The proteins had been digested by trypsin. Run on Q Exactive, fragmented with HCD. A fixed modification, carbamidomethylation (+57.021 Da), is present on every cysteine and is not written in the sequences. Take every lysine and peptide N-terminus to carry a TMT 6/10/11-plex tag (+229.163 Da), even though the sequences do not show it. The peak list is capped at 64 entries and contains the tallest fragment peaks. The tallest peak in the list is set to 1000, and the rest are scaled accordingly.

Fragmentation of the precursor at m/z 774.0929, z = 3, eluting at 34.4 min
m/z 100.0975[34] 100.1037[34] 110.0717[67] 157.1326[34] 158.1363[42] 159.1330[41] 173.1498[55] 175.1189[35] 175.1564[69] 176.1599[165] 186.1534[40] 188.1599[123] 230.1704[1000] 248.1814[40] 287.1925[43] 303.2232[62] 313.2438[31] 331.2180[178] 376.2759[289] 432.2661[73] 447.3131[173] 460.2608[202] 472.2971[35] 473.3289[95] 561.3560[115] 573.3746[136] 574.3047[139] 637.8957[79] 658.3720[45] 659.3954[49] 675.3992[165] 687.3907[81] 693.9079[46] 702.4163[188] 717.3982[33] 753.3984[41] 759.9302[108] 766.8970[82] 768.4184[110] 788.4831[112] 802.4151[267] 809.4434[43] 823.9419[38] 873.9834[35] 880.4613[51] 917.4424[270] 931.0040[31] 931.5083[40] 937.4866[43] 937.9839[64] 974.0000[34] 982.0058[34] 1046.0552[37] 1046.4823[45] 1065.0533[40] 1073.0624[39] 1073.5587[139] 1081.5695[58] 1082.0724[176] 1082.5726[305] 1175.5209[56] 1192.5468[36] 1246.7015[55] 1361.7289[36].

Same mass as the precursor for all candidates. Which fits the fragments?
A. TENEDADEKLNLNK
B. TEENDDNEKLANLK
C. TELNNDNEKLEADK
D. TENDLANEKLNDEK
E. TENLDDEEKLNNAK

The answer is E, TENLDDEEKLNNAK.

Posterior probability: 99%
Interpreted peaks: {"230.1704": "tag ion", "303.2232": "a1", "331.2180": "b1", "376.2759": "y1", "432.2661": "a2", "447.3131": "y2", "460.2608": "b2", "561.3560": "y3", "573.3746": "y6²⁺", "574.3047": "b3", "637.8957": "y7²⁺", "658.3720": "y4-NH3", "659.3954": "a4", "675.3992": "y4", "687.3907": "b4", "693.9079": "y8-NH3²⁺", "702.4163": "y8²⁺", "759.9302": "y9²⁺", "766.8970": "b9²⁺", "768.4184": "precursor-NH3³⁺", "788.4831": "y5", "802.4151": "b5", "873.9834": "y11²⁺", "880.4613": "b11²⁺", "917.4424": "b6", "931.0040": "y12²⁺", "931.5083": "y12²⁺ 13C", "937.4866": "b12²⁺", "937.9839": "b12²⁺ 13C", "1046.4823": "b7", "1175.5209": "b8"}